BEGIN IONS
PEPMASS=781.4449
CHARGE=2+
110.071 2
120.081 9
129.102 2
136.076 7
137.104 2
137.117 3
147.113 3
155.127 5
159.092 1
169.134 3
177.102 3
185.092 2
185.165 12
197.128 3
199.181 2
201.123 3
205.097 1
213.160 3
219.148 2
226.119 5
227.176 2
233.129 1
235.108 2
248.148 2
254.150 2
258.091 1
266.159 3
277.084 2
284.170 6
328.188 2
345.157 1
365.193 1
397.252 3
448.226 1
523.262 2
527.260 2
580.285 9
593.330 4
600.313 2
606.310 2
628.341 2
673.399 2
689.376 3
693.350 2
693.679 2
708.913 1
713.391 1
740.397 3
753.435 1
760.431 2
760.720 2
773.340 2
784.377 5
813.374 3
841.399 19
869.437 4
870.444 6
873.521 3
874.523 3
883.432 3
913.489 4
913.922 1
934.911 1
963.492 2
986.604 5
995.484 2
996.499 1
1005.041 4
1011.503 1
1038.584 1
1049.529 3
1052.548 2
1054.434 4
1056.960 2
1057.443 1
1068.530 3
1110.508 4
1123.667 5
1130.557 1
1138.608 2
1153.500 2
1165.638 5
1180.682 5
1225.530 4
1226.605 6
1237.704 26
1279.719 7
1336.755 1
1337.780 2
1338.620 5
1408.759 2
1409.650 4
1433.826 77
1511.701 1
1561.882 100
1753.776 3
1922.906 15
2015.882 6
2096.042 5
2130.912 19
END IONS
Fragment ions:
110.07: imm. H
136.08: imm. Y
137.12: y1-H2O+
155.13: y1+
226.12: b3+
254.15: PVG internal
266.16: y2-H2O+
284.17: y2+
365.19: GGHI internal
397.25: y3+
673.40: y5+
689.38: b8+
708.91: y13-NH3++
760.43: y6+
873.52: y7+
874.52: y7+ iso1
986.60: y8+
1052.55: b11+
1123.67: y9+
1165.64: b12+
1180.68: y10+
1237.70: y11+
1336.76: y12+
1433.83: y13+
1561.88: parent+
Suggested sequence: GAPVGGHILSYLLEK(+8)
Reliability: 99%
Matched intensity: 52%; Bonds covered: 13 of 14; From protein: Unconventional myosin-Ic (MYO1C, O00159); Taxon: Homo sapiens; Precursor neutral mass: 1560.875 Da

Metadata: The sample was taken from Homo sapiens. Conditions of this sample: strain: Jurkat T cells with heavy-labelled Raji B cells; material: PD-1-OST affinity-purified complexes from cell lysate; extract: Strep-Tactin affinity purification. Enzymatic digestion was performed using trypsin. Instrument of acquisition: Orbitrap Fusion Lumos. Fragment peaks have been charge-reduced to 1+ wherever their charge could be determined.